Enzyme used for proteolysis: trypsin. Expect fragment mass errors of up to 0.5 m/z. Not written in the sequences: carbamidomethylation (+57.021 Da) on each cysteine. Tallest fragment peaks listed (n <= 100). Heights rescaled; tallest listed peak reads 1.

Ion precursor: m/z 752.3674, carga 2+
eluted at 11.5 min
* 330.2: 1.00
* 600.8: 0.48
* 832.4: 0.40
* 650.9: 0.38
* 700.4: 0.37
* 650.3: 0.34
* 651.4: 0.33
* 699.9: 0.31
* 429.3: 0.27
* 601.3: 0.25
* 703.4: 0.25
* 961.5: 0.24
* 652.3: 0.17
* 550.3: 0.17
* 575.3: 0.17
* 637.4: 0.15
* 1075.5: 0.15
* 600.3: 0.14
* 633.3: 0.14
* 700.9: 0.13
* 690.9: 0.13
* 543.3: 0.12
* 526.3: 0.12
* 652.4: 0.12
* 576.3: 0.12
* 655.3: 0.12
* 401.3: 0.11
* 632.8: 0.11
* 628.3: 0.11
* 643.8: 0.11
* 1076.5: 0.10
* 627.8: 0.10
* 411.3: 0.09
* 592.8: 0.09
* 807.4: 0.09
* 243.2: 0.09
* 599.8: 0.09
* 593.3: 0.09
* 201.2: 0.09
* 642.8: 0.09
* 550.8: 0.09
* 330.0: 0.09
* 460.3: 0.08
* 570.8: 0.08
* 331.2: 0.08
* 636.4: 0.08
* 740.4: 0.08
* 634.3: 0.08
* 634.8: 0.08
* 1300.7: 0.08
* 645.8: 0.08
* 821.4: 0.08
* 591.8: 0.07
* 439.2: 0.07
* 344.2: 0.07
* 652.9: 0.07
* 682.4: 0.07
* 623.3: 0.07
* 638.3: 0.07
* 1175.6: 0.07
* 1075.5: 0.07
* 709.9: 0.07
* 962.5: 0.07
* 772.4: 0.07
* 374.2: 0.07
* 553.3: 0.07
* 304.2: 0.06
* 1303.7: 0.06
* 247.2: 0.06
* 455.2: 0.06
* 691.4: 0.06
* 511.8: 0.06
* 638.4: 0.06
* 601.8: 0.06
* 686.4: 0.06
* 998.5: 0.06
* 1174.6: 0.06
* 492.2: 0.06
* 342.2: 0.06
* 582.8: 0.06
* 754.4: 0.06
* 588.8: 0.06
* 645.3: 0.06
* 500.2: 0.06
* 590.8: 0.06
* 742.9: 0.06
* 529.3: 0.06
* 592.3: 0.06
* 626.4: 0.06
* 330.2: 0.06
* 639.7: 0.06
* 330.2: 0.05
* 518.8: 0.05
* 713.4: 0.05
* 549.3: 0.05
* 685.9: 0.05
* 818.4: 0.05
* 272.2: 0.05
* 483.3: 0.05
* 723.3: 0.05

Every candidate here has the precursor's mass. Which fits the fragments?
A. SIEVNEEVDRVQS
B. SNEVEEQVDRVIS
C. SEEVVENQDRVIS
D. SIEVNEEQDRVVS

D fits best. Matched b and y ions stand at 12 for A, 5 for B, 4 for C and 17 for D.

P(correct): 99%
Marked peaks:
201.2  b2
304.2  y3
330.2  b3
401.3  a4
411.3  b4-H2O
429.3  b4
460.3  y4
526.3  b5-NH3
543.3  b5
575.3  y5
600.8  b10²⁺
650.3  b11²⁺
655.3  b6-NH3
686.4  y6-NH3
699.9  b12²⁺ or y12-H2O²⁺
703.4  y6
832.4  y7
961.5  y8
962.5  y8 13C
1075.5  y9
1076.5  y9 13C
1174.6  y10
1303.7  y11